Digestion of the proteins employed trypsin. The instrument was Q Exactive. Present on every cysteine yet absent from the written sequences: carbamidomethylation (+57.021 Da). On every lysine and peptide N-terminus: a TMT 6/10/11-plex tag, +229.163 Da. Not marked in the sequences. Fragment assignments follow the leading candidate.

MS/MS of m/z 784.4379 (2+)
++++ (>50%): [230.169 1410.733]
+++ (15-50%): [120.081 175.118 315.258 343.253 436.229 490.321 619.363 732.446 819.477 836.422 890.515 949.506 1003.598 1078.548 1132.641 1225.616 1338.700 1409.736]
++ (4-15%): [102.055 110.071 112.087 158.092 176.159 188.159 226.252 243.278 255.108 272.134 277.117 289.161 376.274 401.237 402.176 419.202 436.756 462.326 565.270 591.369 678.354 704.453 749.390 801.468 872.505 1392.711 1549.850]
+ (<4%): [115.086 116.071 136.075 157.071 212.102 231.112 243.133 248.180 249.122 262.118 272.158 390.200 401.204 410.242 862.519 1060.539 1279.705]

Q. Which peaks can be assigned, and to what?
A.
102.055	imm. E
112.087	imm. R-NH3
120.081	imm. F
158.092	y1-NH3+
175.118	y1+
230.169	intact tag
243.133	int(EL)
249.122	int(FE-CO)
262.118	int(FN)
272.134	y2-NH3+
272.158	int(LSA)
277.117	int(FE)
289.161	y2+
315.258	a1+
343.253	b1+
390.200	int(FEL)
401.204	int(ELSA)
419.202	y3-NH3+
436.229	y3+
462.326	a2+
490.321	b2+
565.270	y4+
591.369	a3+
619.363	b3+
678.354	y5+
704.453	a4+
732.446	b4+
749.390	y6+
801.468	b5-H2O+
819.477	b5+
836.422	y7+
862.519	a6+
872.505	b6-H2O+
890.515	b6+
949.506	y8+
1003.598	b7+
1060.539	y9-H2O+
1078.548	y9+
1132.641	b8+
1225.616	y10+
1279.705	b9+

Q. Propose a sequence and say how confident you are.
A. LFELSAIEFNR - very strong, 99%